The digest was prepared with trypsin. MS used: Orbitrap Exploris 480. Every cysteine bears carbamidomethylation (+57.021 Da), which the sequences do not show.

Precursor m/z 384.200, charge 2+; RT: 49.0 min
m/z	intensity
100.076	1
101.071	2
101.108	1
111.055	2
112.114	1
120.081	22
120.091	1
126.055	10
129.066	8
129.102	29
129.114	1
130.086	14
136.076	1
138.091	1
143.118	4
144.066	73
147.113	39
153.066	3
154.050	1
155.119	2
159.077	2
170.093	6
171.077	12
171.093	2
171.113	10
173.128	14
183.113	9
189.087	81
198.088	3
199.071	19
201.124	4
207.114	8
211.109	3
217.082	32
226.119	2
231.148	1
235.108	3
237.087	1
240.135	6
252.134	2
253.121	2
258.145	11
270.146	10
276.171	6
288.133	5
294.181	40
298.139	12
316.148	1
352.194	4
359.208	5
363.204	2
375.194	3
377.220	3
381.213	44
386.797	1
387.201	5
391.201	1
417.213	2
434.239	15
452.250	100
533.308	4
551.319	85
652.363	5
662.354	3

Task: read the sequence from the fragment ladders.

The neutral mass of the precursor (m/z 384.200, 2+) is 766.385 Da.

y ladder from the C-terminus, baseline water + proton = 19.018:
y1 147.113: +128.095 = K
y2 294.181: +147.068 = F
y3 381.213: +87.032 = S
y4 452.250: +71.037 = A
y5 551.319: +99.069 = V
y6 652.363: +101.044 = T
Gap from the last y ion to MH+: 115.03 = D

Here is the b series, read from the N-terminus and starting from a proton (1.007):
b2 217.082: +216.075 = possibly D + T, or E + S (order not shown)
b3 316.148: +99.066 = V

So the match is DTVASFK, and its mass works out to 766.386 Da.

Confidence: near certain
Ions assigned:
| m/z | ion |
|---|---|
| 147.113 | y1 |
| 294.181 | y2 |
| 381.213 | y3 |
| 452.250 | y4 |
| 551.319 | y5 |
| 652.363 | y6 |
| 217.082 | b2 |
| 316.148 | b3 |
| 129.102 | y1-H2O |
| 130.086 | y1-NH3 |
| 276.171 | y2-H2O |
| 363.204 | y3-H2O |
| 434.239 | y4-H2O |
| 533.308 | y5-H2O |
| 199.071 | b2-H2O |
| 298.139 | b3-H2O |
| 189.087 | a2 |
| 375.194 | p-H2O^2+ |
| 143.118 | int VA-CO |
| 159.077 | int AS |
| 171.113 | int VA |
| 173.128 | int TV-CO |
| 183.113 | int TV-H2O |
| 201.124 | int TV |
| 207.114 | int SF-CO |
| 235.108 | int SF |
| 240.135 | int VAS-H2O |
| 258.145 | int VAS |
| 101.108 | imm. K |
| 120.081 | imm. F |